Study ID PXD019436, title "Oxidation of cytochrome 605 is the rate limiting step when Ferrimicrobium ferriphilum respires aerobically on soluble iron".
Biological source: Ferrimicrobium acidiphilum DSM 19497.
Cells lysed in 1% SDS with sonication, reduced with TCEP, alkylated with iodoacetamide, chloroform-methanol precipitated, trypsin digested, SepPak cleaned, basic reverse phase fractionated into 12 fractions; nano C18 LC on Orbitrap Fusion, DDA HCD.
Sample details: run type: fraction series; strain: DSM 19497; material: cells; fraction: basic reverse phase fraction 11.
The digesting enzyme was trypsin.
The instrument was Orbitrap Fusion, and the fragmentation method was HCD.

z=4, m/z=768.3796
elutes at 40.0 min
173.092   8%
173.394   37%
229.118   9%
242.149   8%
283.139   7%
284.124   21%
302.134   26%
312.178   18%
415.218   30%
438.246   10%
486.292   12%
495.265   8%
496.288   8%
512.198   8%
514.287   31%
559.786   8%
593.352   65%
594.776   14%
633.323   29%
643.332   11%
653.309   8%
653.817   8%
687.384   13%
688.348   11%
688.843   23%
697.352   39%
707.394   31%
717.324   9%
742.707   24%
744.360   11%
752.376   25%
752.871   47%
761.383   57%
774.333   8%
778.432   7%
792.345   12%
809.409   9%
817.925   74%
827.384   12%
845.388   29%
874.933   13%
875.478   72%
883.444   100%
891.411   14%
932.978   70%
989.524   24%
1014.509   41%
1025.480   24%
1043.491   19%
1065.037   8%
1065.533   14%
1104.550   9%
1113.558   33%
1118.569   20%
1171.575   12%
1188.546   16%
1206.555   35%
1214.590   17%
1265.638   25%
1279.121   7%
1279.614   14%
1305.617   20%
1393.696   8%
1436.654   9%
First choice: ATELVESDPTYVMLQQFENPANPAIHR
Posterior probability: 99%
Modifications: none | Formula: C135H208N36O44S | Bonds covered: 21 of 26 | Source protein: Cysteine synthase (cysK1, A0A0D8FRU4) | Position in protein: 129-155 | Species: Ferrimicrobium acidiphilum | Neutral mass: 3069.489 Da | Order taken from the database: A1-T2, S7-D8, P23-I25, H26-R27
Ions assigned:
- y2, 312.178
- y5, 593.352
- y6, 707.394
- y7, 778.432
- y8, 875.478
- y8 2+, 438.246
- y9, 989.524
- y9 2+, 495.265
- y10, 1118.569
- y10 2+, 559.786
- y11, 1265.638
- y11 2+, 633.323
- y12, 1393.696
- y12 2+, 697.352
- y13 2+, 761.383
- y14 2+, 817.925
- y15 2+, 883.444
- y16 2+, 932.978
- y17 2+, 1014.509
- y18 2+, 1065.037
- y19 2+, 1113.558
- y19 3+, 742.707
- y21 2+, 1214.590
- y22 2+, 1279.121
- b2, 173.092
- b3, 302.134
- b4, 415.218
- b5, 514.287
- b6, 643.332
- b8, 845.388
- b10, 1043.491
- b11, 1206.555
- b12, 1305.617
- b13, 1436.654
- y12-H2O 2+, 688.348
- y12-NH3 2+, 688.843
- y13-H2O 2+, 752.376
- y13-NH3 2+, 752.871
- y14-NH3 2+, 809.409
- y15-NH3 2+, 874.933
- y19-H2O 2+, 1104.550
- b3-H2O, 284.124
- b8-H2O, 827.384
- b10-H2O, 1025.480
- b11-H2O, 1188.546
- a5, 486.292
- int VE, 229.118
- int LQ, 242.149
- int NPA, 283.139
- y18 2+ 13C, 1065.533
- y22 2+ 13C, 1279.614